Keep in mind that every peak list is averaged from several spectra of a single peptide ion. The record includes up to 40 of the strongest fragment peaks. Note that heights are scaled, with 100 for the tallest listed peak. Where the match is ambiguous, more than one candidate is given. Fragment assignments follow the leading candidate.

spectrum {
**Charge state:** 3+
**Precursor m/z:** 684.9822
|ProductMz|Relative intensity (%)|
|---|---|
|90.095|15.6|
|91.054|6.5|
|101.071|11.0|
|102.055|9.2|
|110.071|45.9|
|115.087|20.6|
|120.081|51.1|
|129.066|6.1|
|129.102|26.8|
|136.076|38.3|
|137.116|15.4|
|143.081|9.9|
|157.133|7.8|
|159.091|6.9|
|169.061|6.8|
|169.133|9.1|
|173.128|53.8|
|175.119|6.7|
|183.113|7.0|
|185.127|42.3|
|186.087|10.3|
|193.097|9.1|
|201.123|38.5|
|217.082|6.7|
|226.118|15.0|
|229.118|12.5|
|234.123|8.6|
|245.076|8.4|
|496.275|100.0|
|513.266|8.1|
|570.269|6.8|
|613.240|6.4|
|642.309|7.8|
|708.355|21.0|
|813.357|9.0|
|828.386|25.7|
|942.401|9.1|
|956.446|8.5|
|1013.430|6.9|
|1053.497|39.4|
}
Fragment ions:
185.127 y1 +R[+10.0083]
496.275 y4 +PVD
708.355 y6 +PD
201.123 b2 +TV
570.269 b5 +THM
813.357 b7 +QD
942.401 b8 +E
1013.430 b9 +A
183.113 b2-H2O
173.128 a2
115.087 AA-CO internal
143.081 AA internal
186.087 AN internal
217.082 DE-CO internal
245.076 DE internal
101.071 imm(Q)
102.055 imm(E)
110.071 imm(H)
120.081 imm(F)
Match: TVTHMQDEAANFPDPVDR[+10.0083]
Assignment confidence: fairly confident, 90%
Theoretical neutral mass: 2051.9246 Da | Protein match: RNA polymerase-binding transcription factor DksA (dksA, P0ABS1) | Protein positions: 58-75 | Organism: Escherichia coli

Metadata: The sample material stems from Escherichia coli. Note that fragmentation was by HCD.